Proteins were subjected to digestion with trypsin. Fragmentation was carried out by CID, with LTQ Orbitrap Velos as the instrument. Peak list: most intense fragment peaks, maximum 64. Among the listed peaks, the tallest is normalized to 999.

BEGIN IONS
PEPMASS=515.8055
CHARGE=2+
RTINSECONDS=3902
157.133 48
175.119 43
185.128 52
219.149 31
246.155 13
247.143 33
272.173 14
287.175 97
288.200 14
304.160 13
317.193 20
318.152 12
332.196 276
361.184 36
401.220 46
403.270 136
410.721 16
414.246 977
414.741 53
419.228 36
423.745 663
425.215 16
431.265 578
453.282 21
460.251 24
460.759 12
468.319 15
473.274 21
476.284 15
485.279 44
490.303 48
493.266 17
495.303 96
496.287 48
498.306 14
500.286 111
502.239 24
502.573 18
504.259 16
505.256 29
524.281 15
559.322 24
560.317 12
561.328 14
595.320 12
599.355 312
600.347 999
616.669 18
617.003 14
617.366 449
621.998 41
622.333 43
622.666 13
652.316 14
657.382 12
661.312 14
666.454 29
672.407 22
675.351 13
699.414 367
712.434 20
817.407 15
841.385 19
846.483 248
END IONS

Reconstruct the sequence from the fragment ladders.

Precursor neutral mass is 1029.596 Da (m/z 515.8055, charge state 2+).

y-ion series, C-terminus onward, starting at 19.018 (water plus a proton):
y1 175.119: +156.101 = R
y2 246.155: +71.036 = A
y3 317.193: +71.038 = A
y4 414.246: +97.053 = P
y6 600.347: +186.101 = perhaps S + V (order unknown)
y7 699.414: +99.067 = V
y8 846.483: +147.069 = F
Beyond the last y ion, up to the whole peptide (MH+): 184.12 = perhaps A + L/I (order unknown)

For the b series, read from the N-terminus and start from a proton (1.007):
b2 185.128: +184.121 = perhaps A + L/I (order unknown)
b3 332.196: +147.068 = F
b4 431.265: +99.069 = V
b6 617.366: +186.101 = perhaps S + V (order unknown)

These steps get as far as [184.121 Da]FV[186.101 Da]PAAR, leaving the gaps open.

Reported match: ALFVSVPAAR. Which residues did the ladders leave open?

The gap of 184.121 is AL, calculated 184.121.
The gap of 186.101 is SV, calculated 186.100.
The whole peptide comes to 1029.597 Da, against 1029.596 measured.

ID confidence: 99%
What each peak is:
157.133 → a2
175.119 → y1
185.128 → b2
219.149 → FV-CO internal
246.155 → y2
247.143 → FV internal
317.193 → y3
332.196 → b3
403.270 → a4
414.246 → y4
414.741 → y8-H2O++
423.745 → y8++
431.265 → b4
496.287 → y5-NH3
500.286 → b5-H2O
599.355 → b6-H2O
600.347 → y6
617.366 → b6
699.414 → y7
846.483 → y8